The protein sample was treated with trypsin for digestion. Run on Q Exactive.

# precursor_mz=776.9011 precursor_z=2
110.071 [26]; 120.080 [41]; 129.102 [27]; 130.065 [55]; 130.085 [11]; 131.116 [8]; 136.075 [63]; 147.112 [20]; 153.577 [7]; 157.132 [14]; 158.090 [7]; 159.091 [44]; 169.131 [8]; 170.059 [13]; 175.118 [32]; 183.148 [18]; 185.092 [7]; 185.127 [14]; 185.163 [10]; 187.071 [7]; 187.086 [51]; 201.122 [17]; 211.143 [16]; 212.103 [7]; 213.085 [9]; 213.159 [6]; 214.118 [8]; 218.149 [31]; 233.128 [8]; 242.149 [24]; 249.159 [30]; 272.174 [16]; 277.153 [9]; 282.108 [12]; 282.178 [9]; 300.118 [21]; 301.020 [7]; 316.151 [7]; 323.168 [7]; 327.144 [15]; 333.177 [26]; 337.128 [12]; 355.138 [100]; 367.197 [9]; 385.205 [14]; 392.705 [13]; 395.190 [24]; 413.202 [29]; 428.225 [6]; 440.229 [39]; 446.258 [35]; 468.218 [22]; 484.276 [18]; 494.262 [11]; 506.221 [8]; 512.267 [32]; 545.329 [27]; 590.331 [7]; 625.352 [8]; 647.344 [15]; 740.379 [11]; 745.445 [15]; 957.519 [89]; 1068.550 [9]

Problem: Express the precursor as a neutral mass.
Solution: 1551.788 Da, which is the difference m/z − 1.00728 multiplied by 2.

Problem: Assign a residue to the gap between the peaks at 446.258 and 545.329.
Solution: Difference 99.071, in line with valine (V) (residue mass 99.068).

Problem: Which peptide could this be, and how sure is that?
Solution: [Gln->pyro-Glu]-QGWLQPDSIVIDAK
ID confidence: 0.99
Lower-ranked matches: -

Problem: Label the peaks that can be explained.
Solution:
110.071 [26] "n/a"; 120.080 [41] "n/a"; 129.102 [27] "y1-H2O"; 130.065 [55] "n/a"; 130.085 [11] "y1-NH3"; 131.116 [8] "n/a"; 136.075 [63] "n/a"; 147.112 [20] "y1"; 153.577 [7] "n/a"; 157.132 [14] "n/a"; 158.090 [7] "n/a"; 159.091 [44] "imm(W)"; 169.131 [8] "n/a"; 170.059 [13] "n/a"; 175.118 [32] "n/a"; 183.148 [18] "n/a"; 185.092 [7] "n/a"; 185.127 [14] "n/a"; 185.163 [10] "n/a"; 187.071 [7] "n/a"; 187.086 [51] "n/a"; 201.122 [17] "y2-NH3"; 211.143 [16] "n/a"; 212.103 [7] "n/a"; 213.085 [9] "n/a"; 213.159 [6] "n/a"; 214.118 [8] "n/a"; 218.149 [31] "y2"; 233.128 [8] "n/a"; 242.149 [24] "n/a"; 249.159 [30] "n/a"; 272.174 [16] "n/a"; 277.153 [9] "n/a"; 282.108 [12] "internal PDS-H2O"; 282.178 [9] "n/a"; 300.118 [21] "internal PDS"; 301.020 [7] "n/a"; 316.151 [7] "y3-NH3"; 323.168 [7] "n/a"; 327.144 [15] "a3"; 333.177 [26] "y3"; 337.128 [12] "b3-H2O"; 355.138 [100] "b3"; 367.197 [9] "n/a"; 385.205 [14] "n/a"; 392.705 [13] "n/a"; 395.190 [24] "n/a"; 413.202 [29] "internal PDSI"; 428.225 [6] "internal WLQ"; 440.229 [39] "a4"; 446.258 [35] "y4"; 468.218 [22] "b4"; 484.276 [18] "n/a"; 494.262 [11] "n/a"; 506.221 [8] "n/a"; 512.267 [32] "internal PDSIV"; 545.329 [27] "y5"; 590.331 [7] "n/a"; 625.352 [8] "internal PDSIVI"; 647.344 [15] "n/a"; 740.379 [11] "n/a"; 745.445 [15] "y7"; 957.519 [89] "y9"; 1068.550 [9] "y10-NH3"

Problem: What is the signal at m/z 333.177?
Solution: m/z 333.177 is due to y3, that is, the last 3 residues (DAK), charge 1+.

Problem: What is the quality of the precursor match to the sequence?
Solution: The calculated m/z comes out at 776.9039, for an error of -3.6 ppm.

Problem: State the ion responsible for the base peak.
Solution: m/z 355.138 is due to b3, that is, the first 3 residues (QGW), charge 1+.

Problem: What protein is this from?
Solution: N-acetyl-gamma-glutamyl-phosphate reductase (argC, A0A0K2GB54), residues 167 to 180.